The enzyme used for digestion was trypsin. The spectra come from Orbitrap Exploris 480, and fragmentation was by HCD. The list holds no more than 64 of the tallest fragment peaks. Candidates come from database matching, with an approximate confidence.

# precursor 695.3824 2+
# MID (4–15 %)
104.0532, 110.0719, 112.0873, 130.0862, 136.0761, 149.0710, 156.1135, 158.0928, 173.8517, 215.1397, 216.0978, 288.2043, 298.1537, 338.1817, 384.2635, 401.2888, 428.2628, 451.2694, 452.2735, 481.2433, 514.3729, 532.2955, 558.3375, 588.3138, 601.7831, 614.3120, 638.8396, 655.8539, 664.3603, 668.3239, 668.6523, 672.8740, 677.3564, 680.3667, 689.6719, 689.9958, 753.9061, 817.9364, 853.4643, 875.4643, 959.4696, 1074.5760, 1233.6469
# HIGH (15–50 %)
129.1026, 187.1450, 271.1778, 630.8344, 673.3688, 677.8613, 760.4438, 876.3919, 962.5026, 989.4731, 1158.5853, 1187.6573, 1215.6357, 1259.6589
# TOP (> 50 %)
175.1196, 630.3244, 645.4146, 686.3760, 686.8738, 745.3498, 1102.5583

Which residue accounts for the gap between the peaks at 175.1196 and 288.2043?
A residue mass of 113.0841, that of leucine or isoleucine (L/I), matches the observed gap of 113.0847.

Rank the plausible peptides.
ITGRSDDMLIIR
Reliability: very high, 99%

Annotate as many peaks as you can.
175.12 -> y1, 288.20 -> y2, 401.29 -> y3, 514.37 -> y4, 645.41 -> y5, 760.44 -> y6, 875.46 -> y7, 962.50 -> y8, 588.31 -> y10²⁺, 638.84 -> y11²⁺, 215.14 -> b2, 428.26 -> b4, 630.32 -> b6, 745.35 -> b7, 876.39 -> b8, 989.47 -> b9, 1102.56 -> b10, 1215.64 -> b11, 158.09 -> y1-NH3, 271.18 -> y2-NH3, 384.26 -> y3-NH3, 187.15 -> a2, 1187.66 -> a11, 686.38 -> p-H2O²⁺, 686.87 -> p-NH3²⁺, 104.05 -> imm. M, 112.09 -> imm. R-NH3

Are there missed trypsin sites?
1 skipped, after R4.

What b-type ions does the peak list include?
b2, b4, b6, b7, b8, b9, b10 and b11.

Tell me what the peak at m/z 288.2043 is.
That peak, m/z 288.2043, is y2: the last 2 residues (IR), charge 1+.